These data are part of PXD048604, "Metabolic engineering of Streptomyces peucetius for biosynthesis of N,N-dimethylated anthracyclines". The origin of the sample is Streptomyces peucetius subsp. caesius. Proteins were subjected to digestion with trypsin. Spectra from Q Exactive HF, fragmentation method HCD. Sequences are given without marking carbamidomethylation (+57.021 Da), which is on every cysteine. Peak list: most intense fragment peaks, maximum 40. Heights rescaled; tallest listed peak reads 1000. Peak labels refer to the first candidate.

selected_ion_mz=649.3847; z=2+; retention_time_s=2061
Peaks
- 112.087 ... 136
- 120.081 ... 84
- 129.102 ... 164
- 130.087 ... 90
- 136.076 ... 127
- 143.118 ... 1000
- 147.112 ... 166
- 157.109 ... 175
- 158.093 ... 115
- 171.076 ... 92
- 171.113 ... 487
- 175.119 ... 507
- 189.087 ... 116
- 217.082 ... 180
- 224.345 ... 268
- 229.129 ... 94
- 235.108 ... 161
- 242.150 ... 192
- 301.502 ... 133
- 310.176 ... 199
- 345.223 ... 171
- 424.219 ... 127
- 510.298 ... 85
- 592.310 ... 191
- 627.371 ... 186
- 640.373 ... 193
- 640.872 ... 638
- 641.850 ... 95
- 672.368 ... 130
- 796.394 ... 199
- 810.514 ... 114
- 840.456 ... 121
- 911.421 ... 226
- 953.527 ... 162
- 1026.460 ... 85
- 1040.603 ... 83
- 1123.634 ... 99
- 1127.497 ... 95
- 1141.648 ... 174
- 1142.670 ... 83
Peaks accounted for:
640.872 p-NH3++
175.119 y(1)
640.373 p-H2O++
157.109 y(1)-H2O
1141.648 y(11)
345.223 y(3)
953.527 b(9)
112.087 imm R-NH3
672.368 b(6)
840.456 b(8)
158.093 y(1)-NH3
810.514 y(8)
1123.634 b(11)
229.129 y(2)-NH3
1040.603 y(10)
Best match: RTTELAPALVAR
ID confidence: almost certain
Modified residues: none
Share of listed intensity explained: 38%
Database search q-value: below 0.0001
Neutral mass: 1296.755 Da
Order taken from the database: T3-E4, L5-A6, P7-A8, V10-A11